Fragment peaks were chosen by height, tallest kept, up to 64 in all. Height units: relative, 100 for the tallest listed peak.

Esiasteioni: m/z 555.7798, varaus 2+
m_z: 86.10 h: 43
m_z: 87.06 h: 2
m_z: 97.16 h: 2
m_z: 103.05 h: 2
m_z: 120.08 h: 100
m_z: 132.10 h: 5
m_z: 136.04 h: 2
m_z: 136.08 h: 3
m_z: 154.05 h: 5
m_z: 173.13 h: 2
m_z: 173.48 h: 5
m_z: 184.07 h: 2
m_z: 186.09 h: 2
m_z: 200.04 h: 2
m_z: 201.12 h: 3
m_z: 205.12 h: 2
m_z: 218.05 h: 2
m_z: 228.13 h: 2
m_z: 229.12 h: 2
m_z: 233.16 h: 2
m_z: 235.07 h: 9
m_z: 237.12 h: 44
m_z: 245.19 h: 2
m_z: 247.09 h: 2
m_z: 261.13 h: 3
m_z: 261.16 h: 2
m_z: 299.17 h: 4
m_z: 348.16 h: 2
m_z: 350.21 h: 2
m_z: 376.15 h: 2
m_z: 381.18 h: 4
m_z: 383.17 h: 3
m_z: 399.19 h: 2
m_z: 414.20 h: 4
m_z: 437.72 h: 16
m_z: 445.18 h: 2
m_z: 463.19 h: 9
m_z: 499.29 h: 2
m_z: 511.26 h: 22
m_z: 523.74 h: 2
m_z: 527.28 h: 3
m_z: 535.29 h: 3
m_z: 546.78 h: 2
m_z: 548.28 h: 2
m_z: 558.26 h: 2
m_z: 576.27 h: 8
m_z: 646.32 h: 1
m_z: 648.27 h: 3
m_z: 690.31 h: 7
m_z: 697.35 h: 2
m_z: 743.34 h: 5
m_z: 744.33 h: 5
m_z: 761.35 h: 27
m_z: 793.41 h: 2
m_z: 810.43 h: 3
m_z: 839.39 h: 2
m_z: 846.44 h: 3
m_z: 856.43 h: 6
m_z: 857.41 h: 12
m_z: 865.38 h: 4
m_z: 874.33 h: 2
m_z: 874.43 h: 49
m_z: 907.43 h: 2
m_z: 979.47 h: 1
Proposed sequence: SM(+15.99)LDINALFA (0.99)
PTMs: oxidation on M2 | Calculated monoisotopic mass: 1109.5427 Da | Explained intensity: 78% | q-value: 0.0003 | Organism: Homo sapiens | Observed mass: 1109.545 Da | Residues whose order the peaks leave open: S1-M2, F9-A10
Assignments:
  237.12 y2 +FA
  350.21 y3 +L
  535.29 y5 +NA
  235.07 b2 +SM(+15.99)
  348.16 b3 +L
  463.19 b4 +D
  576.27 b5 +I
  690.31 b6 +N
  761.35 b7 +A
  874.43 b8 +L
  399.19 b4-CH4SO
  445.18 b4-H2O
  558.26 b5-H2O
  697.35 b7-CH4SO
  743.34 b7-H2O
  744.33 b7-NH3
  810.43 b8-CH4SO
  856.43 b8-H2O
  857.41 b8-NH3
  548.28 a5
  846.44 a8
  546.78 prec-H2O^2+
  186.09 internal-NA
  201.12 internal-LD-CO
  228.13 internal-IN
  229.12 internal-LD
  233.16 internal-LF-CO
  261.13 internal-M(+15.99)L
  261.16 internal-LF
  299.17 internal-INA
  376.15 internal-M(+15.99)LD
  414.20 internal-DINA
  86.10 L/I immonium
  87.06 N immonium
  120.08 F immonium

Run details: Organism: Homo sapiens. Enzyme: none (no digestion step). Data were collected with HCD fragmentation on Orbitrap Fusion.